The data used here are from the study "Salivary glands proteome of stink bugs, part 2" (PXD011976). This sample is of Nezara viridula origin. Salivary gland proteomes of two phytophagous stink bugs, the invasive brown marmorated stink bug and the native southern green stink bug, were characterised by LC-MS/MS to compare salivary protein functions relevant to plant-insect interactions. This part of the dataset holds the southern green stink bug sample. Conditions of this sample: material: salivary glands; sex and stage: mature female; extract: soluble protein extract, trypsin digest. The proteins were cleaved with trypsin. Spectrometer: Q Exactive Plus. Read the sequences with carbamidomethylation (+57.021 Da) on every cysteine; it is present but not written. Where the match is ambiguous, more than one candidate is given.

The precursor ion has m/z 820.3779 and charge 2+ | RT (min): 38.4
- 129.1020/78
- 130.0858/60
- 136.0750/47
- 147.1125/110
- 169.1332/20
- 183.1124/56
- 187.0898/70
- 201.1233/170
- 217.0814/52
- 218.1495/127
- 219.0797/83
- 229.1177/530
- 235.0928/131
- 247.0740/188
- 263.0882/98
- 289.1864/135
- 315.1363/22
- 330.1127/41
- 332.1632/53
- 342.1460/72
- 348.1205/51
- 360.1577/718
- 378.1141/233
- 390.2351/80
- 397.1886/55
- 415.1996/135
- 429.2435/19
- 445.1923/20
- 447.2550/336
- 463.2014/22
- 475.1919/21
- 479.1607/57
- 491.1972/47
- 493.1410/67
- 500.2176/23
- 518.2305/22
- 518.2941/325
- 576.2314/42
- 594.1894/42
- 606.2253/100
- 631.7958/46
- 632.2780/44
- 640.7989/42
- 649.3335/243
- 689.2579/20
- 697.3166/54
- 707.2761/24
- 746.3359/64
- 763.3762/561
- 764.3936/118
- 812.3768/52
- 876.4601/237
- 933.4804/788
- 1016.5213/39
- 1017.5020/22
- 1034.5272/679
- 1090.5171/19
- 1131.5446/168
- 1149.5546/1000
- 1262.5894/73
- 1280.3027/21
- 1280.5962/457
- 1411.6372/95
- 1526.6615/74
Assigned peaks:
- y1+, 147.1125
- y2+, 218.1495
- y3+, 289.1864
- y4+, 390.2351
- y5+, 447.2550
- y6+, 518.2941
- y7+, 649.3335
- y8+, 763.3762
- y9+, 876.4601
- y10+, 933.4804
- y11+, 1034.5272
- y12+, 1149.5546
- y13+, 1280.5962
- y13++, 640.7989
- y14+, 1411.6372
- y15+, 1526.6615
- b2+, 229.1177
- b3+, 360.1577
- b4+, 491.1972
- b5+, 606.2253
- b6+, 707.2761
- y1-H2O+, 129.1020
- y1-NH3+, 130.0858
- y5-H2O+, 429.2435
- y11-H2O+, 1016.5213
- y11-NH3+, 1017.5020
- y12-H2O+, 1131.5446
- y13-H2O+, 1262.5894
- y13-H2O++, 631.7958
- y14-H2O++, 697.3166
- b3-H2O+, 342.1460
- b6-H2O+, 689.2579
- a2+, 201.1233
- a3+, 332.1632
- a4+, 463.2014
- int DT, 217.0814
- int DM-CO, 219.0797
- int MM-CO, 235.0928
- int DM, 247.0740
- int MM, 263.0882
- int MDT-H2O, 330.1127
- int MDT, 348.1205
- int DMM, 378.1141
- int MMDT, 479.1607
- int DMMD, 493.1410
Best candidate: LDMMDTGLNMAGTAAK, 99%
Modifications: none
Elemental formula: C66H114N18O24S3
Monoisotopic mass: 1638.7415 Da
Mass error: -0.2 ppm
Bond coverage: 15 of 15
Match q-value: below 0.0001
Source protein: Neuropeptide (NEZAVI_LOCUS10464, A0A9P0HGL9)